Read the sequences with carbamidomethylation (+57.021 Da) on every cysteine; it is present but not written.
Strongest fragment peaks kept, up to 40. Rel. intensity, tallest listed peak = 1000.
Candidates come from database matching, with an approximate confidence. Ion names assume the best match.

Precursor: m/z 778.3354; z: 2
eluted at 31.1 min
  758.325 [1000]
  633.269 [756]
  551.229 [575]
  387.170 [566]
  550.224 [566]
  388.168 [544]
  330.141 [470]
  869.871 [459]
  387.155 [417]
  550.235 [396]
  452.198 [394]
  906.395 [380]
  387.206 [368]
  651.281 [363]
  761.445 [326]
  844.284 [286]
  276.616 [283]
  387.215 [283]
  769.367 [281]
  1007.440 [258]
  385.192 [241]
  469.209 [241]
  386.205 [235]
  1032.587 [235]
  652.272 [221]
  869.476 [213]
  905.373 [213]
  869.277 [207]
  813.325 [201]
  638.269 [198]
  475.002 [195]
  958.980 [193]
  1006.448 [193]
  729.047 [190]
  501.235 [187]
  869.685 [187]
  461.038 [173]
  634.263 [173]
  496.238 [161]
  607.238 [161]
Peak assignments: 501.235 = y5, 758.325 = y7, 1006.448 = y9, 330.141 = b3, 387.170 = b4, 550.224 = b5, 651.281 = b6, 633.269 = b6-H2O, 634.263 = b6-NH3, 469.209 = int FGYT
Leading candidate: (pyro)-QAFGYTFPCDGPGR [90%]
Modified residues: cyclisation to pyroglutamate on the N-terminus | Molecular formula: C70H94N18O21S | Precursor error: +0.1 ppm | Bonds covered: 6 of 13 | Stretches of unproven order: Q1-F3, P8-C9, D10-R14

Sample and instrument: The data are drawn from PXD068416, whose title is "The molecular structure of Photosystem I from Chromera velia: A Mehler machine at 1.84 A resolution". The sample analysed here came from Chromera velia. The sample: extract: in-gel tryptic digest. Proteins were digested with trypsin. MS used: timsTOF SCP.